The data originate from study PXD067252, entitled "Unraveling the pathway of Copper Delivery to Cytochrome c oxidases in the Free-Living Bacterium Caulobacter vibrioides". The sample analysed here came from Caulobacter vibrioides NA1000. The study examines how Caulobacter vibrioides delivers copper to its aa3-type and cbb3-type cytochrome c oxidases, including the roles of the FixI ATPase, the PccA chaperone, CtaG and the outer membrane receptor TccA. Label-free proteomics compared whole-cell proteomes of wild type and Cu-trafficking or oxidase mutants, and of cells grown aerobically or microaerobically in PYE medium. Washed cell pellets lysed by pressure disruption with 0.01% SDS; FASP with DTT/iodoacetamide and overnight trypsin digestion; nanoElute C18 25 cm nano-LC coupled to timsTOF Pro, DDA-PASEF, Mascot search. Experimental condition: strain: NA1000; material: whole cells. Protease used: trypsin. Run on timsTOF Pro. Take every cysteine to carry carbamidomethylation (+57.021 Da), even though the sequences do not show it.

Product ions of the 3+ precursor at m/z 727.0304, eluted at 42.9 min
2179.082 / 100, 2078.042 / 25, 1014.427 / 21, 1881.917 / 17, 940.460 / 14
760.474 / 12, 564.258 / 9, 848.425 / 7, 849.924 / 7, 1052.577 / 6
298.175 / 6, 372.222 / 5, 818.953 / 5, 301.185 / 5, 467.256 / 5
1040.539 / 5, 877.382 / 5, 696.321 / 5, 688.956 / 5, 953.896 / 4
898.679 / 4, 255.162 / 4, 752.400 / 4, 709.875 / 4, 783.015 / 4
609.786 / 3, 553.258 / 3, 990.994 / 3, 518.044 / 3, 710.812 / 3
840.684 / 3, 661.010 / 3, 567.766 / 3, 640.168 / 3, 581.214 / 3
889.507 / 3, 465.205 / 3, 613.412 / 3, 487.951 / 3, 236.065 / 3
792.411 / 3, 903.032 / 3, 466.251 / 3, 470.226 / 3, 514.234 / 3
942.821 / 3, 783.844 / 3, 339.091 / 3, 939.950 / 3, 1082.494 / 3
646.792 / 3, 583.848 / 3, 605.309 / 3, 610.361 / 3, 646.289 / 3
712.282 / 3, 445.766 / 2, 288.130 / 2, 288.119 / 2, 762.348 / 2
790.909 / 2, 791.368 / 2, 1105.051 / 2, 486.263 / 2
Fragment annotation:
parent	2179.082
y17	2078.042
b8	1014.427
y15	1881.917
y7	760.474
b9²⁺	564.258
y14²⁺	848.425
y9	1052.577
b3	298.175
y4	372.222
y3	301.185
b7	877.382
y16²⁺	990.994
y8	889.507
y6	613.412
b4-H2O	466.251
b12²⁺	783.844
b15²⁺	939.950
b6	762.348
y13²⁺	790.909
Peptide: TPVWDYDHLYEFLKAPGK
Confidence: high, 99%
Elemental formula: C105H147N23O28
Precursor mass error: -4.2 ppm
Share of listed intensity explained: 61%
Protein's organism: Caulobacter vibrioides
Measured neutral mass: 2178.069 Da
Residues the ladder does not order: L13-K14, P16-K18